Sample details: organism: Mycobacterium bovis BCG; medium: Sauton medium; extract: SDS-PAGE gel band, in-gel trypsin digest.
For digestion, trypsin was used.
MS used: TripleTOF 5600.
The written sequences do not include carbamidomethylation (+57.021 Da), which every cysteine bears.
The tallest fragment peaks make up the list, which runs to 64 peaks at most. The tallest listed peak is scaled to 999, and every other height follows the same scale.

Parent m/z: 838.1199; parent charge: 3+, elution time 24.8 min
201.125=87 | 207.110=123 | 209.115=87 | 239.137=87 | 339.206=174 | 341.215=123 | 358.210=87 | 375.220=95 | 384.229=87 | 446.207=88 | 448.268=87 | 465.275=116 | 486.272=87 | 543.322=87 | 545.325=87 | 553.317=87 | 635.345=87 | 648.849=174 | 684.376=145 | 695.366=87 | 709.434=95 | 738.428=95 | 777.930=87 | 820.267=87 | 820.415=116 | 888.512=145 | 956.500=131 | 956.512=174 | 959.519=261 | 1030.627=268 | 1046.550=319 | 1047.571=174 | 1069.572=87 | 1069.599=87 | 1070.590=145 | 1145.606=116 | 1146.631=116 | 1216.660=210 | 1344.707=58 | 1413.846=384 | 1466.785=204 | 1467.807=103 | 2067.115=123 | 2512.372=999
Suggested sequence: VPDRYPEVIVQAVSADDIVSAIR 90%
Modified residues: none
Calculated mass: 2511.3333 Da
Mass error: +1.8 ppm
Cleavages seen: 8 of 22
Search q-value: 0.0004
Peak labels: 959.519 y9; 1046.550 y10; 1145.606 y11; 1216.660 y12; 1344.707 y13; 956.500 b8; 1069.572 b9; 648.849 b11^2; 684.376 b12^2; 1466.785 b13; 2067.115 b19